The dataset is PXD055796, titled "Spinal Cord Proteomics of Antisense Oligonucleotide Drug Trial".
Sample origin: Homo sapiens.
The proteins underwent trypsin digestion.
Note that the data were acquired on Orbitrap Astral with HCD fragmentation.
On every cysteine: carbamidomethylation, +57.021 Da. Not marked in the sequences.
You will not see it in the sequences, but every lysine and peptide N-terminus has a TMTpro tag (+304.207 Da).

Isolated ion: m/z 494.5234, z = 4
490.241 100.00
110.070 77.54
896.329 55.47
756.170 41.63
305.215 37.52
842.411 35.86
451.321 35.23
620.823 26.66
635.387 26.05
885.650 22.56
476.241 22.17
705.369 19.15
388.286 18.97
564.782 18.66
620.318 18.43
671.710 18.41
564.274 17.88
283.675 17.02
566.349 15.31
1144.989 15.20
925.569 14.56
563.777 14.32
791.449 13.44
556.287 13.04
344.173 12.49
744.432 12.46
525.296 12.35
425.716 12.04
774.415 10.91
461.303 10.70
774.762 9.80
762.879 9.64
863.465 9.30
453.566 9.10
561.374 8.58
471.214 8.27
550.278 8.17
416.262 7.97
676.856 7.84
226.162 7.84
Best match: YGMWHFLLGDK
Estimated confidence: 99%
Modifications: only the fixed ones
Chemical formula: C82[13C]14H141N17[15N]4O21S
Theoretical neutral mass: 1974.0683 Da
Share of listed intensity explained: 55%
Bond coverage: 8 of 10
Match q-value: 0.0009
Protein match: NADH dehydrogenase [ubiquinone] 1 alpha subcomplex subunit 10, mitochondrial (NDUFA10, O95299)
Position in protein: 38-48
Neutral mass: 1974.064 Da
Order taken from the database: Y1-G2, M3-W4
Peak annotations: 490.241: b5²⁺, 110.070: imm H, 305.215: tag ion, 842.411: b4, 451.321: y1, 620.823: b7²⁺ M+1, 705.369: b9²⁺, 620.318: b7²⁺, 564.274: b6²⁺ M+1, 283.675: y2²⁺, 566.349: y2, 563.777: b6²⁺, 525.296: b2, 762.879: b10²⁺, 471.214: int WHF, 416.262: y5-H2O²⁺, 676.856: b8²⁺, 226.162: y1²⁺